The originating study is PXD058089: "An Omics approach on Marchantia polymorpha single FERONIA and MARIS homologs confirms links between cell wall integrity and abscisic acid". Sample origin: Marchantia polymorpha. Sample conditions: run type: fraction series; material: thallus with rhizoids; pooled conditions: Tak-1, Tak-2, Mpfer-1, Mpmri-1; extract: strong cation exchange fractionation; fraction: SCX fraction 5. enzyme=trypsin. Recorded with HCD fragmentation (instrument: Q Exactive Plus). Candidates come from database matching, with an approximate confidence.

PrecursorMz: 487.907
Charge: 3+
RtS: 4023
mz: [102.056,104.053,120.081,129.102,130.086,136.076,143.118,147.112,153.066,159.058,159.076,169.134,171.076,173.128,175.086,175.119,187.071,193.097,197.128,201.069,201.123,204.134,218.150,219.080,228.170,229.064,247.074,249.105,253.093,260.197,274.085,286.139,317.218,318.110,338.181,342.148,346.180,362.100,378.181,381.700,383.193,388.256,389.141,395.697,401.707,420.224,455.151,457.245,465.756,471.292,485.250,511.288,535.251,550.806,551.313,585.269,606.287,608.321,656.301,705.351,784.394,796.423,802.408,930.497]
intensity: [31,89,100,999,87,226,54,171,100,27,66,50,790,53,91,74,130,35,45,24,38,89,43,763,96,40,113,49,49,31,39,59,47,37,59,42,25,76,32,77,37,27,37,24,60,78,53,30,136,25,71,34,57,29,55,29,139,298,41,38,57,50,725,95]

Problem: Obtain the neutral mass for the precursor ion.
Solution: It is 1460.699 Da, since (m/z − 1.00728) × 3 gives that value.

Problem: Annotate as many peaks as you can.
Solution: 147.112 = y1; 218.150 = y2; 420.224 = y3; 535.251 = y4; 606.287 = y5; 705.351 = y6; 802.408 = y7; 401.707 = y7++; 930.497 = y8; 465.756 = y8++; 550.806 = y10++; 608.321 = y11++; 247.074 = b2; 362.100 = b3; 129.102 = y1-H2O; 130.086 = y1-NH3; 201.123 = y2-NH3; 784.394 = y7-H2O; 457.245 = y8-NH3++; 229.064 = b2-H2O; 219.080 = a2; 159.076 = int(DA-CO); 169.134 = int(PV-CO); 187.071 = int(DA); 197.128 = int(PV); 228.170 = int(VK); 286.139 = int(DAV); 318.110 = int(DW(ox)); 383.193 = int(PVAD); 585.269 = int(PVADW(ox)); 656.301 = int(PVADW(ox)A); 104.053 = M immonium

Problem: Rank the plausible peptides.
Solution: {"DMDAVKPVADW(ox)AK": "90%"}

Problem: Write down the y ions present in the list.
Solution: y1, y2, y3, y4, y5, y6, y7, y8, y10 and y11.

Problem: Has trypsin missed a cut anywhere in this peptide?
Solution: Missed sites: 0.

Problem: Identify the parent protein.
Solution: NAD-dependent epimerase/dehydratase domain-containing protein (AXG93_369s1400, A0A176VVE5), residues 230 to 242; the same sequence is also encoded elsewhere (other genes: 1).

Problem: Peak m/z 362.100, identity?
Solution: The peak at m/z 362.100 is b3: the first 3 residues (DMD), charge 1+.